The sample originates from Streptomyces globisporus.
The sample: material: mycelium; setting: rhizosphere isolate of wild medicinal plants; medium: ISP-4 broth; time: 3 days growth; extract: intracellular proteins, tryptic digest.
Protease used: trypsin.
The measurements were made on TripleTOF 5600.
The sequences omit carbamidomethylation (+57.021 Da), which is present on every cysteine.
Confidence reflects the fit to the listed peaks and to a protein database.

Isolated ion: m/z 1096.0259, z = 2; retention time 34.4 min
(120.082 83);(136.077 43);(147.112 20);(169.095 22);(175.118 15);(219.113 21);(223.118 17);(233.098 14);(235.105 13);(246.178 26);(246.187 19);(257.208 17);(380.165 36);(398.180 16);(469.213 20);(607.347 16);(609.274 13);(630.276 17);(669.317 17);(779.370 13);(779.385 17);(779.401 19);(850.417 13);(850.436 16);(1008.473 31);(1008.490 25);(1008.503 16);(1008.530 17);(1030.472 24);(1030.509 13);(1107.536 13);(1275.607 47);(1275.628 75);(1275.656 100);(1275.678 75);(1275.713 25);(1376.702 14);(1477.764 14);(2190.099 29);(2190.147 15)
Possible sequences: {"YSFAGTSTTPAVSAAGDFVDVK": 0.90}
PTMs: none
Chemical formula: C98H147N23O34
Calculated monoisotopic mass: 2190.0481 Da
Mass error: -4.9 ppm
Explained intensity: 43%
Bond coverage: 10 of 21
Peak labels:
- immonium F, 120.082
- immonium Y, 136.077
- y(1), 147.112
- internal FA, 219.113
- y(2), 246.178
- b(3)-H2O, 380.165
- b(4), 469.213
- y(5), 607.347
- b(6)-H2O, 609.274
- y(7), 779.401
- y(8), 850.436
- y(10), 1008.503
- y(13), 1275.656
- y(14), 1376.702
- y(15), 1477.764